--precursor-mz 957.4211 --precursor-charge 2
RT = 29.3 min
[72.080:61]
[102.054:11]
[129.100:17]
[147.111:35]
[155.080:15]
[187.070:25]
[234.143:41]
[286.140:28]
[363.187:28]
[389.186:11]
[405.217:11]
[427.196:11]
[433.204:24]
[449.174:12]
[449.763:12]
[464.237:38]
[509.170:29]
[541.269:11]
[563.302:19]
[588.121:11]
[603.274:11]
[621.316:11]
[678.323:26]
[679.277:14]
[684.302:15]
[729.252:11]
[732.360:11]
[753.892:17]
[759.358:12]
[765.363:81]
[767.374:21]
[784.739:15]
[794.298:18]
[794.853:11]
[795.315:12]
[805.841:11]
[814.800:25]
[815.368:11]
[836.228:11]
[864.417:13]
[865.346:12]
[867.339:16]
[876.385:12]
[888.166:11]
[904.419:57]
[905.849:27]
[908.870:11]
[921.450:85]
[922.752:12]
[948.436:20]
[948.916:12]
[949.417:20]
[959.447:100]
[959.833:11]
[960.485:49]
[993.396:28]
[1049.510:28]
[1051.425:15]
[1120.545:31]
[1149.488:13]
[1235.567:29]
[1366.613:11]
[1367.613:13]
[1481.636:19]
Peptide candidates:
* GEVFDMDAQGVSDVTESK (99%)
Modified residues: none; Calculated monoisotopic mass: 1912.8360 Da; Bond coverage: 16 of 17; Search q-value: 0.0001; Observed mass: 1912.828 Da; Residues whose order the peaks leave open: G1-E2
Peak labels:
[72.080:61] imm. V
[102.054:11] imm. E
[129.100:17] unassigned
[147.111:35] y1
[155.080:15] unassigned
[187.070:25] b2
[234.143:41] y2
[286.140:28] b3
[363.187:28] y3
[389.186:11] unassigned
[405.217:11] unassigned
[427.196:11] unassigned
[433.204:24] b4
[449.174:12] unassigned
[449.763:12] unassigned
[464.237:38] y4
[509.170:29] internal-FDMD
[541.269:11] unassigned
[563.302:19] y5
[588.121:11] unassigned
[603.274:11] unassigned
[621.316:11] unassigned
[678.323:26] y6
[679.277:14] b6
[684.302:15] unassigned
[729.252:11] unassigned
[732.360:11] unassigned
[753.892:17] unassigned
[759.358:12] unassigned
[765.363:81] y7
[767.374:21] unassigned
[784.739:15] unassigned
[794.298:18] b7
[794.853:11] unassigned
[795.315:12] unassigned
[805.841:11] y15-H2O^2
[814.800:25] unassigned
[815.368:11] unassigned
[836.228:11] unassigned
[864.417:13] y8
[865.346:12] b8
[867.339:16] unassigned
[876.385:12] unassigned
[888.166:11] unassigned
[904.419:57] y9-NH3
[905.849:27] unassigned
[908.870:11] unassigned
[921.450:85] y9
[922.752:12] unassigned
[948.436:20] p-H2O^2
[948.916:12] p-NH3^2
[949.417:20] p-NH3^2 iso1
[959.447:100] unassigned
[959.833:11] unassigned
[960.485:49] unassigned
[993.396:28] b9
[1049.510:28] y10
[1051.425:15] unassigned
[1120.545:31] y11
[1149.488:13] b11
[1235.567:29] y12
[1366.613:11] y13
[1367.613:13] y13 iso1
[1481.636:19] y14

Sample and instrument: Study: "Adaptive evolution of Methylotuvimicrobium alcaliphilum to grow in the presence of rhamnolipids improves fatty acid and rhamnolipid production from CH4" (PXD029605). Species of origin: Methylotuvimicrobium alcaliphilum 20Z. Conditions of this sample: material: cells; medium: Pi medium with methane. Peptides were produced with trypsin as the protease. Note that the instrument was 6550 iFunnel Q-TOF LC/MS.